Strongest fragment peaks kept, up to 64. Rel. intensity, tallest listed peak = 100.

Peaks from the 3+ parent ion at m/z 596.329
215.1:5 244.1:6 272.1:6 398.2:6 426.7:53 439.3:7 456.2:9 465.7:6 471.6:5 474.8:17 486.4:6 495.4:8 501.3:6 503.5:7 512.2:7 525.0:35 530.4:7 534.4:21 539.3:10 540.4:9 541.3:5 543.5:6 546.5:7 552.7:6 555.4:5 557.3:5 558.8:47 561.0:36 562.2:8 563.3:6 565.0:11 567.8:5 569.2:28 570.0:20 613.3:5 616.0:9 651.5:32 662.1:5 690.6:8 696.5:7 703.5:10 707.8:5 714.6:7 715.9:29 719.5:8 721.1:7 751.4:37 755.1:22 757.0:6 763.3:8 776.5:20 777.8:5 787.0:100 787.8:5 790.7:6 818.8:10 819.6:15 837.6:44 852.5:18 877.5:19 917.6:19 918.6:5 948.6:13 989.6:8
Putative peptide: ITAAEALKHPWISH[Carbamidomethyl]R (prob. 0.70)
Observed mass: 1785.965 Da
Matched peaks: 215.1 b2; 426.7 y6(2+); 456.2 y3; 495.4 y7(2+); 525.0 y13(3+); 539.3 b6-H2O; 557.3 b6; 558.8 y14(3+); 569.2 y4; 616.0 y9(2+); 651.5 y10(2+); 715.9 y11(2+); 751.4 y12(2+); 755.1 y5; 787.0 y13(2+); 837.6 y14(2+); 852.5 y6; 989.6 y7

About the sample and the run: Species in the dataset: Mus musculus and Rattus norvegicus. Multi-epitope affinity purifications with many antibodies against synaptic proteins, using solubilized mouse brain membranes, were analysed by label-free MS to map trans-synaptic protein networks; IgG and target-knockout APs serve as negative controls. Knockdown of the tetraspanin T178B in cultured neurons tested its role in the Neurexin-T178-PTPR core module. Recorded for this sample: material: brain membrane fraction; treatment: affinity purification with anti-RTN4R; method: Orbitrap Elite, CID top10. The proteins underwent trypsin digestion. Low-resolution MS/MS; allow 0.5 m/z on fragment masses.